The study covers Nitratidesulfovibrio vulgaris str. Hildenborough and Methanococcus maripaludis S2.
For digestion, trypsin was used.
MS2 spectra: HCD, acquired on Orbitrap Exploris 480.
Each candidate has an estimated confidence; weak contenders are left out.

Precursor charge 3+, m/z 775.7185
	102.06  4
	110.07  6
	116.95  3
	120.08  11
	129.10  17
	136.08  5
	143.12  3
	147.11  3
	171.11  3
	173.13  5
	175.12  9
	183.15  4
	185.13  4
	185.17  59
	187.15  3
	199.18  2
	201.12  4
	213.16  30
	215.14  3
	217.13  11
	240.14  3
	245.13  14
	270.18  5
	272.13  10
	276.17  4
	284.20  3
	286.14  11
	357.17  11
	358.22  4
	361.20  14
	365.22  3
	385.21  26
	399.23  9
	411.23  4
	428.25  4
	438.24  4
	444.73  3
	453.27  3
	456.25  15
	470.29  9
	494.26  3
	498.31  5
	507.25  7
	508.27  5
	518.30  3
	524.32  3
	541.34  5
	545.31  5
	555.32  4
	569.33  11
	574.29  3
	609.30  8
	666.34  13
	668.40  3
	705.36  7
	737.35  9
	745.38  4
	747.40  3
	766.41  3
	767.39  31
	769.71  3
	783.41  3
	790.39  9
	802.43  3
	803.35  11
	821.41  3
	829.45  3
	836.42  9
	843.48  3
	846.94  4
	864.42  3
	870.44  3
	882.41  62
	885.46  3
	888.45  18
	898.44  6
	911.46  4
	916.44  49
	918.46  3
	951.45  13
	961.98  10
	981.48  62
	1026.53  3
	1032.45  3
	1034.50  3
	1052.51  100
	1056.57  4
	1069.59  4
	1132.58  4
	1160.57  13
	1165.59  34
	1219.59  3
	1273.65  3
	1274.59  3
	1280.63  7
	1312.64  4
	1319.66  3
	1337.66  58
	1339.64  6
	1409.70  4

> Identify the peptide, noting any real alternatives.
ETERETGIPFITDVQDEFAK, secure, 99%

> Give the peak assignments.
147.11 y1 +K, 365.22 y3 +FA, 494.26 y4 +E, 609.30 y5 +D, 737.35 y6 +Q, 836.42 y7 +V, 951.45 y8 +D, 1165.59 y10 +IT, 1312.64 y11 +F, 1409.70 y12 +P, 705.36 y12++, 803.35 b7, 916.44 b8 +I, 507.25 b9++ +P, 1160.57 b10 +F, 1273.65 b11 +I, 745.38 b13++ +TD, 129.10 y1-H2O, 201.12 y2-NH3, 1034.50 y9-H2O, 574.29 y10-H2O++, 898.44 b8-H2O, 102.06 a1, 888.45 a8, 769.71 parent-H2O+++, 120.08 imm(F)
Another precursor seems to contribute: LVGDLAVDTGTWFR, 2+, precursor 775.41. Ions: 175.12 y1, 213.16 b2, 270.18 b3, 385.21 b4, 508.27 y3, 569.33 b6, 666.34 y5, 668.40 b7, 767.39 y6, 882.41 y7, 981.48 y8, 1280.63 y11, 1337.66 y12